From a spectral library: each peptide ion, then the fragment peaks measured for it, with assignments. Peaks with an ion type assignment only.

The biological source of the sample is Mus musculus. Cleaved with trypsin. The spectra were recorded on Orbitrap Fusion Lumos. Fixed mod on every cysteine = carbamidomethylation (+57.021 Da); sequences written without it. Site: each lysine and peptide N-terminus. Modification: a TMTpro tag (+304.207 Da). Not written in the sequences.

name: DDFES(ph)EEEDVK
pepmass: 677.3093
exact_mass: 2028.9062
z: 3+
120.081=7 F immonium
227.066=3 ED-H2O internal
241.082=7 EE-H2O internal
245.076=3 ED internal
259.092=3 EE internal
305.214=9 intact tag
356.109=5 EED-H2O internal
374.119=2 EED internal
420.241=6 b_1
451.320=100 y_1
535.268=43 b_2
550.388=28 y_2
654.341=6 a_3
665.415=28 y_3
682.336=44 b_3
776.446=4 y_4-H2O
783.383=4 a_4
794.457=12 y_4
811.378=18 b_4
880.399=22 b_5-H3PO4
905.489=2 y_5-H2O
923.498=2 y_5
1009.442=46 b_6-H3PO4
1138.484=22 b_7-H3PO4
1382.553=6 b_9-H3PO4
$$$$
Assignment confidence: 99%

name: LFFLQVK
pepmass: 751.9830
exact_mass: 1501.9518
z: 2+
120.080=84 F immonium
295.144=7 FF internal
305.214=45 intact tag
390.303=37 a_1
418.298=80 b_1
451.319=100 y_1
550.387=43 y_2
565.366=57 b_2
661.420=14 y_3-NH3
678.446=27 y_3
684.440=23 a_3
712.434=71 b_3
791.530=28 y_4
825.518=51 b_4
925.581=10 a_5
938.597=14 y_5
953.576=55 b_5
1052.645=21 b_6
1085.665=19 y_6
$$$$
Assignment confidence: 99%